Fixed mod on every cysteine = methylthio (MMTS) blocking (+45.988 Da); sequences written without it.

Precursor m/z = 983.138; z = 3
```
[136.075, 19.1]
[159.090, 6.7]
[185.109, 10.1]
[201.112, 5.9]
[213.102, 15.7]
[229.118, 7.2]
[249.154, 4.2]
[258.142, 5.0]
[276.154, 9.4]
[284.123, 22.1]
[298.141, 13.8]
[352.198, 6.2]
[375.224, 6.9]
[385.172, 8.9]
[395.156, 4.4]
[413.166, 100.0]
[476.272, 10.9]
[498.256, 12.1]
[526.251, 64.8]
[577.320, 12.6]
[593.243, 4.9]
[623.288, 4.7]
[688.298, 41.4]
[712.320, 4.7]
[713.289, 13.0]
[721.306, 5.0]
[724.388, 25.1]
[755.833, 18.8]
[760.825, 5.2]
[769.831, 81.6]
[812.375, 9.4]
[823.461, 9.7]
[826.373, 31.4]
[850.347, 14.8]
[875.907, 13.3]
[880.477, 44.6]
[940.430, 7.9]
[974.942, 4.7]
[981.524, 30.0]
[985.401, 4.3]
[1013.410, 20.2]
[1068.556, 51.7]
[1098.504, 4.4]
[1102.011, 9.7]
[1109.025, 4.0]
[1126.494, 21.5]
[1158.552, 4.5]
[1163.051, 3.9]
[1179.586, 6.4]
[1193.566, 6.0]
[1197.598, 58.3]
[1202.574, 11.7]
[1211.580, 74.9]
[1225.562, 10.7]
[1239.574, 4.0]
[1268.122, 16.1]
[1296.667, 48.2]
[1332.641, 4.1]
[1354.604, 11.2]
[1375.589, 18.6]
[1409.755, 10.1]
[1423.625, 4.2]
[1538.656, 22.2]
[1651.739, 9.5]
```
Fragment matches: 413.166 b(4) | 769.831 b(14)^2 | 1211.580 y(22)^2 | 526.251 b(5) | 1197.598 y(11) | 1068.556 y(10) | 1296.667 y(12) | 880.477 y(8) | 688.298 b(13)^2 | 826.373 b(15)^2 | 981.524 y(9) | 724.388 y(6) | 1538.656 b(14) | 284.123 b(3) | 136.075 Imm-Y | 1375.589 b(13) | 1268.122 y(23)^2 | 298.141 internal PAE | 875.907 b(16)^2 | 577.320 y(5) | 498.256 a(5) | 1202.574 y(22)-H2O^2 | 476.272 y(4) | 1409.755 y(13) | 823.461 y(7) | 1651.739 b(15) | 276.154 y(2) | 385.172 a(4) | 940.430 b(17)^2 | 229.118 internal VE | 375.224 y(3) | 159.090 Imm-W | 1179.586 y(11)-H2O | 760.825 b(14)-H2O^2 | 258.142 y(2)-H2O | 593.243 internal PWGHD | 974.942 b(18)-H2O^2 | 395.156 b(4)-H2O | 1332.641 y(24)^2 | 1163.051 y(21)^2
Possible sequences: {"DPAEIPWGHDGAEYIVESTGVFTTVEK": "99%"}
Modified residues: none; Chemical formula: C133H195N31O45; Explained intensity: 81%; Backbone bonds with an ion: 17 of 26; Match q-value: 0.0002; Organism: Heligmosomoides polygyrus; Measured neutral mass: 2946.392 Da; Order not shown by the fragments: D1-A3, W7-E13, E26-K27

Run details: The biological source of the sample is Heligmosomoides polygyrus bakeri. The sample: material: excretory-secretory products; time: L4 stage (6 days post infection). Peptides were generated by digestion with trypsin. Mass spectrometer used: LTQ Orbitrap Elite.